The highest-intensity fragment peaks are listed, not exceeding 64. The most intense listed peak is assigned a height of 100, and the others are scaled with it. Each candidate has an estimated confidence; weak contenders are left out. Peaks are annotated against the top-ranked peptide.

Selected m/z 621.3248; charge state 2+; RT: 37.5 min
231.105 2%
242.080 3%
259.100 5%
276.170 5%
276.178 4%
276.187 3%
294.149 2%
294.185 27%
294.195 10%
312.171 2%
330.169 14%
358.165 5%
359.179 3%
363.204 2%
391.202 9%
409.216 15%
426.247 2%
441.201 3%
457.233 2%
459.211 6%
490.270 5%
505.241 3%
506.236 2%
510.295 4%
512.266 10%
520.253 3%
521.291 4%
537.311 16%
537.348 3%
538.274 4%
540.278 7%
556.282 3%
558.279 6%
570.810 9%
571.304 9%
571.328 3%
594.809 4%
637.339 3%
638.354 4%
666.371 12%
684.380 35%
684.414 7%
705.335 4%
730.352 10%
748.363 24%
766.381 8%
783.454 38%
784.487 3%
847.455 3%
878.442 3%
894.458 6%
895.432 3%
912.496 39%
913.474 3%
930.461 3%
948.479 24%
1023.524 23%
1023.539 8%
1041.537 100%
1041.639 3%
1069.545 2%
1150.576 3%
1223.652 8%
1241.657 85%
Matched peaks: y2 +FK (294.185), y3 +D (409.216), y4 +K (537.311), y5 +F (684.380), y6 +V (783.454), y7 +E (912.496), y8 +E (1041.537), y9²⁺ +V (570.810), b3 +TVE (330.169), b4 +E (459.211), b5 +V (558.279), b8 +FKD (948.479), y3-H2O (391.202), y5-H2O (666.371), y8-H2O (1023.524), y8-H2O²⁺ (512.266), b4-H2O (441.201), b5-H2O (540.278), b8-H2O (930.461), precursor (1241.657), internal-VEE (358.165), internal-VEEV (457.233), internal-VFKD (490.270), internal-FKDF (538.274)
Potential peptides:
1. TVEEVFKDFK [99%]
Molecular formula: C58H88N12O18; Theoretical neutral mass: 1240.6340 Da; Error: +0.9 ppm; Matched intensity: 73%; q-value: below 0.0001; Residues whose order the peaks leave open: F9-K10

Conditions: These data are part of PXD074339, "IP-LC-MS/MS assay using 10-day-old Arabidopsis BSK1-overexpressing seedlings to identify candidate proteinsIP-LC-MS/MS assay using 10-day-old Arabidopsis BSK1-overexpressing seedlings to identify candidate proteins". Derived from Arabidopsis thaliana. The sample: material: seedlings; time: 10 days; extract: anti-GFP immunoprecipitation. Protein cleavage by trypsin. Fragment spectra were generated by CID and measured on timsTOF Pro.